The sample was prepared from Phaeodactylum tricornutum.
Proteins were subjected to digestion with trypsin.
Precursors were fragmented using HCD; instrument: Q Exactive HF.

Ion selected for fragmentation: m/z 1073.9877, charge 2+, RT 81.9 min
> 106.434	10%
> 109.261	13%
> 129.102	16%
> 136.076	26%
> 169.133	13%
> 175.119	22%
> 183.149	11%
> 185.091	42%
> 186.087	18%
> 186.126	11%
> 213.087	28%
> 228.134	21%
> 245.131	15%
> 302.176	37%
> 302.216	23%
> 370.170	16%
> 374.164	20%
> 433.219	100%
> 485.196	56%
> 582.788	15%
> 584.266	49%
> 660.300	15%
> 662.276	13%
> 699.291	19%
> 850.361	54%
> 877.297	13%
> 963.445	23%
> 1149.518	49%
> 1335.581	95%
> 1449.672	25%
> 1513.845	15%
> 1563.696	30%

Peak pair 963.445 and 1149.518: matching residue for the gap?
A difference of 186.073 is observed; it matches tryptophan (W), residue mass 186.079.

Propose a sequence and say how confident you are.
DPSGQVDIGEWLSTNDGSGGR, probability 0.99

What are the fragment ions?
175.12 [y1] | 185.09 [a2] | 186.09 [int(GQ)] | 213.09 [b2] | 228.13 [int(QV)] | 370.17 [int(PSGQ)] | 433.22 [y5] | 485.20 [b5] | 584.27 [b6] | 662.28 [y7] | 699.29 [b7] | 850.36 [y9] | 963.45 [y10] | 1149.52 [y11] | 1335.58 [y13] | 1563.70 [y15]

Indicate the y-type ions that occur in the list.
y1, y5, y7, y9, y10, y11, y13 and y15.